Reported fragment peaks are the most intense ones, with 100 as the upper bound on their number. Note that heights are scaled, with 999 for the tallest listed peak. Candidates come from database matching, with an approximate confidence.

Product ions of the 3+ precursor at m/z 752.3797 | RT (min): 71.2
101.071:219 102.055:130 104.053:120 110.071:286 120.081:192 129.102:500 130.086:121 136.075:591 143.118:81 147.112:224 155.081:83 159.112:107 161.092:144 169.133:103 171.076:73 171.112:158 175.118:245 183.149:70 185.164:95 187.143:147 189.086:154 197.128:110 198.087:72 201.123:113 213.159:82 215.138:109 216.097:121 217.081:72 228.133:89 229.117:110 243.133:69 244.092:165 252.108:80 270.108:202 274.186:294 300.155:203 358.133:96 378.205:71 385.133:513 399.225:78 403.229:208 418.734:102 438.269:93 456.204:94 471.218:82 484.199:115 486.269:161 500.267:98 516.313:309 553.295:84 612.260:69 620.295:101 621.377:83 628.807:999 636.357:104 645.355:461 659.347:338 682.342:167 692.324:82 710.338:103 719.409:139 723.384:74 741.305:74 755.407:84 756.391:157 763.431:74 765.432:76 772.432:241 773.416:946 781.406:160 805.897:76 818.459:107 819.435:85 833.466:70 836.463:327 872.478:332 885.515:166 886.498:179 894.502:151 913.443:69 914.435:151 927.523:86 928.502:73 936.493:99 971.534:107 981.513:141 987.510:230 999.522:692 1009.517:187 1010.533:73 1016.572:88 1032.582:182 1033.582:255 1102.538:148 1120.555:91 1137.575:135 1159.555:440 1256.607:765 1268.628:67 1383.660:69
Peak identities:
101.071 imm Q
102.055 imm E
110.071 imm H
136.075 imm Y
143.118 internal-IG-CO
155.081 internal-PG
171.112 internal-IG
175.118 y1
198.087 internal-GSA-H2O
201.123 internal-EV-CO
215.138 internal-EI-CO
216.097 internal-GSA
228.133 internal-VQ
229.117 internal-EV
243.133 internal-EI
270.108 internal-PGD
274.186 y2
300.155 internal-EIG
378.205 y6-H2O++
385.133 internal-PGDD
403.229 y3
418.734 b8++
484.199 internal-PGDDV
500.267 b9++
516.313 y4
612.260 internal-PGDDVQ
620.295 y11-NH3++
621.377 b5
628.807 y11++
645.355 y5
692.324 b13++
710.338 y12++
755.407 y6-H2O
756.391 y6-NH3
765.432 b7
773.416 y6
805.897 b15++
818.459 b8-H2O
819.435 b8-NH3
836.463 b8
872.478 y7
971.534 a9
981.513 b9-H2O
987.510 y8
999.522 b9
1102.538 y9
1159.555 y10
1256.607 y11
1268.628 b12
1383.660 b13
Possible peptides:
- IKHEIGSAYPGDDVQEIEVR (prob. 98%)
Chemical formula: C98H155N27O34
Monoisotopic mass: 2254.1230 Da
Mass error: -2.5 ppm
Cleavages seen: 14 of 19
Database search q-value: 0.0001
Source protein: Cell shape-determining protein MreB (mreB, H9L4S9)
Residues: 218-237
Organism: Vibrio cholerae
Order not shown by the fragments: I1-I5, G6-S7

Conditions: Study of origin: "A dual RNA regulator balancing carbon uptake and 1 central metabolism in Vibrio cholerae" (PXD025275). The sample was prepared from Vibrio cholerae O1 biovar El Tor str. N16961. Proteolytic enzyme: trypsin. Fragmentation was carried out by HCD, with Q Exactive Plus as the instrument.